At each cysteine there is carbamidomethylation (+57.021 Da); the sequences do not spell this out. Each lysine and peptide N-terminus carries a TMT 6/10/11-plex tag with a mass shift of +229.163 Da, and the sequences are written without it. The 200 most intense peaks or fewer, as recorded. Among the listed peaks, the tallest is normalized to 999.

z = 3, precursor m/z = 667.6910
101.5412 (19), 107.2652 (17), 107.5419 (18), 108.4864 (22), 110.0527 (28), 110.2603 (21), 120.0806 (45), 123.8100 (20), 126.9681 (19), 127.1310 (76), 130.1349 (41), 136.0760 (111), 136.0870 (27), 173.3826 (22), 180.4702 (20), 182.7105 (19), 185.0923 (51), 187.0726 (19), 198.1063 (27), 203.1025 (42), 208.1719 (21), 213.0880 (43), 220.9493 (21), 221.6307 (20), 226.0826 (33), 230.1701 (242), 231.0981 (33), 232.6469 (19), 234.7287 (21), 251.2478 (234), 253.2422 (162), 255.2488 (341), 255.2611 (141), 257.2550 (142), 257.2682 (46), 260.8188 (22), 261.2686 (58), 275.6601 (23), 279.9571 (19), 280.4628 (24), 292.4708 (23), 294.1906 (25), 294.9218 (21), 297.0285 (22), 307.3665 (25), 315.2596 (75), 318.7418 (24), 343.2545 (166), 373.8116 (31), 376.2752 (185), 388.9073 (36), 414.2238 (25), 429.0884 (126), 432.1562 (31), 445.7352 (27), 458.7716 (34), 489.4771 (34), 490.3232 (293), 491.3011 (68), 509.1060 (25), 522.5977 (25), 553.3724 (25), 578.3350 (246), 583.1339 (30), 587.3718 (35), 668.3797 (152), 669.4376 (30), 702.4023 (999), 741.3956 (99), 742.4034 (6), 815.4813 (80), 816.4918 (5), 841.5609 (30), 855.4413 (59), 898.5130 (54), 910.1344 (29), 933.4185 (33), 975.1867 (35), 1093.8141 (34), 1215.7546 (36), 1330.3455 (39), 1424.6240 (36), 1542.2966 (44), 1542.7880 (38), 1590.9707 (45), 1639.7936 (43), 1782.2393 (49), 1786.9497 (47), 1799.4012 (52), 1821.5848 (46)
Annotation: 376.2752 y1, 490.3232 y2, 587.3718 y3, 294.1906 y3++, 702.4023 y4, 343.2545 b1, 315.2596 a1, 230.1701 whole tag, 127.1310 reporter, 130.1349 reporter
Candidate peptides:
1. IPVWQQACSDPNK, probability 75%
Measured neutral mass: 2000.051 Da

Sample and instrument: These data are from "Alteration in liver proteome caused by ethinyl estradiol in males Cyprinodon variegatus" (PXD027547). Sample: Cyprinodon variegatus. Recorded for this sample: run type: fraction series; material: liver; sex: male; TMT mix: 5 ethinyl estradiol 100 ng/L pools and 5 solvent control (DMSO) pools; time: 7 days exposure. Protein digestion was performed with trypsin. The data come from LTQ Orbitrap Elite.